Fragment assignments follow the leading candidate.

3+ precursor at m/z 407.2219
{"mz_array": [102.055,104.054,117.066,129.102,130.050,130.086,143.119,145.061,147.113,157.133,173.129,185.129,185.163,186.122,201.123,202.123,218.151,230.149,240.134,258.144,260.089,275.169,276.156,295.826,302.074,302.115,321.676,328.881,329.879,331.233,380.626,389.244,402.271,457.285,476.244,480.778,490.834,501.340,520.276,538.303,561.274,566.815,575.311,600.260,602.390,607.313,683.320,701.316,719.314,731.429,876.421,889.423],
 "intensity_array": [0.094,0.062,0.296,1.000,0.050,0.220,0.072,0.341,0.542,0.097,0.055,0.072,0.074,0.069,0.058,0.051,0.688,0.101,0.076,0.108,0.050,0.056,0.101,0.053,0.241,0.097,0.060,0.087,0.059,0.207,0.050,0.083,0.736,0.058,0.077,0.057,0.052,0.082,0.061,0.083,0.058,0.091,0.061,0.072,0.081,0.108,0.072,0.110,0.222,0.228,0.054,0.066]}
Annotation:
y1: 147.113
y2: 218.151
y3: 331.233
y4: 402.271
y5: 501.340
y6: 602.390
y7: 731.429
y10++: 538.303
y11++: 566.815
b2: 145.061
b3: 260.089
b7: 719.314
b9: 889.423
y1-H2O: 129.102
y1-NH3: 130.086
y2-NH3: 201.123
b6-H2O: 600.260
b7-H2O: 701.316
a2: 117.066
internal-AI-CO: 157.133
internal-AI: 185.129
internal-TK: 230.149
internal-KE-H2O: 240.134
internal-KE: 258.144
immonium E: 102.055
Best match: SGDTKETVAIAK
Match confidence: 0.99
PTMs: none | Chemical formula: C51H90N14O20 | Explained intensity: 74% | Residues whose order the peaks leave open: T4-K5

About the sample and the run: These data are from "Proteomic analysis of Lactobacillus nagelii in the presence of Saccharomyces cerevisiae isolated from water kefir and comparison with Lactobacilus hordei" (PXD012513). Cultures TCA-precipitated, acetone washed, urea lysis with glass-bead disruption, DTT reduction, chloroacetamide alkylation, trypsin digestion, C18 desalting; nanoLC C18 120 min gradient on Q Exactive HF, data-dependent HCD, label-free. Sample conditions: organism: Liquorilactobacillus hordei; strain: TMW 1.1822; material: whole culture cells; treatment: none (single culture); time: 10 hour; medium: water kefir medium. For digestion, trypsin was used. Instrument: Q Exactive HF (fragmentation by HCD).